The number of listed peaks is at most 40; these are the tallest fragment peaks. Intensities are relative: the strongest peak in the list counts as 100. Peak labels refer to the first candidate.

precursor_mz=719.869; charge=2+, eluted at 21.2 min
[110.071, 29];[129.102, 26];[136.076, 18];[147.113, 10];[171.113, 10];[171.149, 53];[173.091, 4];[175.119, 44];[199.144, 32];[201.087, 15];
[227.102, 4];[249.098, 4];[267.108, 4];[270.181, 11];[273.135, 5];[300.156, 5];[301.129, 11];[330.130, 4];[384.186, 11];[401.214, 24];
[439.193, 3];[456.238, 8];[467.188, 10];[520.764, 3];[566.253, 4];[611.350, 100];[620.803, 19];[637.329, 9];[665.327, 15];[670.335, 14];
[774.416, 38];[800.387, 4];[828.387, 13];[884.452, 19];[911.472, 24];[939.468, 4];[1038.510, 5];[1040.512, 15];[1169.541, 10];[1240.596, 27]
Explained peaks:
| m/z | ion |
|---|---|
| 110.071 | imm H |
| 136.076 | imm Y |
| 171.113 | internal VA |
| 171.149 | a2 |
| 173.091 | internal AE-CO |
| 175.119 | y1 |
| 199.144 | b2 |
| 201.087 | internal AE |
| 227.102 | internal PE |
| 249.098 | internal EH-H2O |
| 267.108 | internal EH |
| 270.181 | b3 |
| 273.135 | internal HY-CO |
| 300.156 | internal VAE |
| 301.129 | internal HY |
| 330.130 | internal AEE |
| 384.186 | y3-NH3 |
| 401.214 | y3 |
| 456.238 | y7++ |
| 467.188 | internal AEEH |
| 520.764 | y8++ |
| 611.350 | y5 |
| 620.803 | y10++ |
| 637.329 | a6 |
| 665.327 | b6 |
| 670.335 | y11++ |
| 774.416 | y6 |
| 828.387 | b7 |
| 911.472 | y7 |
| 1040.512 | y8 |
| 1240.596 | y10 |
Rank 1: VVAEEHYPLPER [99%]
Calculated monoisotopic mass: 1437.7252 Da

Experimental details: Biological source: Salmonella enterica subsp. enterica serovar Cerro. Conditions of this sample: strain: Cerro 87; material: cell lysate pull-down; medium: LB; treatment: PT-modified DNA probe B12 pull-down. The peptides result from digestion with trypsin. Instrument | Q Exactive.